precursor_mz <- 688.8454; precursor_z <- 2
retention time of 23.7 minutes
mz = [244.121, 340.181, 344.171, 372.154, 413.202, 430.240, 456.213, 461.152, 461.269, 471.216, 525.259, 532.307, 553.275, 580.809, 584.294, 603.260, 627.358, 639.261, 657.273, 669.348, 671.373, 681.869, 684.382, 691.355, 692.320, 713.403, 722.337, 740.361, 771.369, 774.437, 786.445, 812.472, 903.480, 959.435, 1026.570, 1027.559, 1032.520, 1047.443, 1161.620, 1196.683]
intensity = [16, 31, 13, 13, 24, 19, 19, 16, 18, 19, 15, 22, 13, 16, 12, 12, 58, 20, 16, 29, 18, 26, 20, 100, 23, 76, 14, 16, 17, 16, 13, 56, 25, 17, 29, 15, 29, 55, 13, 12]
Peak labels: b4-H2O = 456.213, y4 = 461.269, y5 = 532.307, y10(2+) = 580.809, b5 = 603.260, y7 = 774.437, y8 = 903.480, y9 = 1032.520
Call: SEKEELEASLNK
ID confidence: 0.99
Modified residues: none; Molecular formula: C57H97N15O24; Monoisotopic mass: 1375.6831 Da; Cleavages seen: 6 of 11; Precursor neutral mass: 1375.676 Da

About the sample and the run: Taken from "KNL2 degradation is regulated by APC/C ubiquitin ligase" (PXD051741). The sample was taken from Arabidopsis thaliana. Conditions of this sample: extract: IgG bead affinity purification, in-gel tryptic digest. Enzyme used for proteolysis: trypsin. Instrument of acquisition: maXis.